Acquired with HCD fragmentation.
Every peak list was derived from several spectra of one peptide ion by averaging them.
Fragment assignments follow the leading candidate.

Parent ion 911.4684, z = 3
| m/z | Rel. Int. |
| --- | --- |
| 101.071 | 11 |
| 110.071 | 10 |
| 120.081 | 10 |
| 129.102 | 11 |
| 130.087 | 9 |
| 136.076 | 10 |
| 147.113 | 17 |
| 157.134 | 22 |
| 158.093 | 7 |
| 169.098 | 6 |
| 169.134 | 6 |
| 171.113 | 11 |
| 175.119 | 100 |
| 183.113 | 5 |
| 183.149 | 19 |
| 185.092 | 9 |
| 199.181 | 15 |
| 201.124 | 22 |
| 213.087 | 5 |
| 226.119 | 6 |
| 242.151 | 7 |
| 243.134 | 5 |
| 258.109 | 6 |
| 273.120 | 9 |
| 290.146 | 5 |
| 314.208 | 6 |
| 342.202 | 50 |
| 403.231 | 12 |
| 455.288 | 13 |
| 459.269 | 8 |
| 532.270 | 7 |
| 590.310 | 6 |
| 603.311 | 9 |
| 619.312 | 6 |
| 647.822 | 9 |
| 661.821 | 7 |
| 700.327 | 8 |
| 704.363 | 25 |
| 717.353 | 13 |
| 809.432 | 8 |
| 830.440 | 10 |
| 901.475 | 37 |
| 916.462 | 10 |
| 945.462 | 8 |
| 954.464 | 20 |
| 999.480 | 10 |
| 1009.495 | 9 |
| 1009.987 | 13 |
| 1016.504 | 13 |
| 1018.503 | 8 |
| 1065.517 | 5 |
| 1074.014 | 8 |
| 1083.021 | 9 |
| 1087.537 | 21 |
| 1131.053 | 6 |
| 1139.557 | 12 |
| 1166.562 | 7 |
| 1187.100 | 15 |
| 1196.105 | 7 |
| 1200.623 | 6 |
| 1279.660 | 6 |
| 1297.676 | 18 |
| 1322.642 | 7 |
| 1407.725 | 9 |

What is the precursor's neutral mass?
Taking the proton mass 1.00728 off the m/z and then multiplying by 3 gives 2731.383 Da.

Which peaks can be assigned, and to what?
[(101.07, "imm(Q)"), (136.08, "imm(Y)"), (158.09, "y1-17"), (169.10, "int(PA)"), (171.11, "int(GL)"), (175.12, "y1"), (201.12, "a2"), (226.12, "int(QP)"), (242.15, "int(AGL)"), (243.13, "int(EL)"), (258.11, "int(ADA)"), (273.12, "y2-17"), (290.15, "y2"), (314.21, "a3"), (342.20, "b3"), (403.23, "y3"), (455.29, "b4"), (532.27, "y4"), (603.31, "y5"), (700.33, "y6-17"), (717.35, "y6"), (830.44, "y7"), (901.48, "y8"), (1016.50, "y9"), (1074.01, "y20-18^2"), (1083.02, "y20^2"), (1087.54, "y10"), (1131.05, "y21-17^2"), (1139.56, "y21^2"), (1187.10, "y22-18^2"), (1196.11, "y22^2"), (1200.62, "y11"), (1279.66, "y12-18"), (1297.68, "y12"), (1322.64, "b12")]

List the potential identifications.
1. IDILLEQPAYAGLPIADALNAELDR, carrying a potassium ion in place of a proton (+37.956 Da) at an undetermined site, 0.99

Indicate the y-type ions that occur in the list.
y1, y2, y3, y4, y5, y6, y7, y8, y9, y10, y11, y12, y20, y21 and y22.